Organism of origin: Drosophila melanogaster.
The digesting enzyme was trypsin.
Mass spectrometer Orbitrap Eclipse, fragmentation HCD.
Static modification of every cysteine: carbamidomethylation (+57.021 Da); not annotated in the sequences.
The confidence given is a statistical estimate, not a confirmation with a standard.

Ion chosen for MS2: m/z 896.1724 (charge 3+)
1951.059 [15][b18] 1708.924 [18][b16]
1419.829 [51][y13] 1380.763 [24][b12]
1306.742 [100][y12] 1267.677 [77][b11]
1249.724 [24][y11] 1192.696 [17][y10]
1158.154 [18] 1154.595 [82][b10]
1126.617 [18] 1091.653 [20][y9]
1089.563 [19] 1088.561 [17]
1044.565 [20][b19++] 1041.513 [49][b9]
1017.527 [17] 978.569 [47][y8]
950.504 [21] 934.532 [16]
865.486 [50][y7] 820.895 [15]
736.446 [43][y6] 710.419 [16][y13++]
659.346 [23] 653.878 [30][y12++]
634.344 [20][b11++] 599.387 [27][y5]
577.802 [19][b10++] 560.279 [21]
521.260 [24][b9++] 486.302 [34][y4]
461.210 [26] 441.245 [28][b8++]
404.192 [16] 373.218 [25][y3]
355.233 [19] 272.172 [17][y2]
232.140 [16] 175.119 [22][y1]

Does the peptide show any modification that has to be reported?
Yes. Mods: cyclisation to pyroglutamate on the N-terminus.

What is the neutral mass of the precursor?
M = (m/z − 1.00728) × 3 = 2685.495 Da.

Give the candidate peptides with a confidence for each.
* (pyro)-QLLTTRNACLILGGTLLEHLITPR (confidence 99%)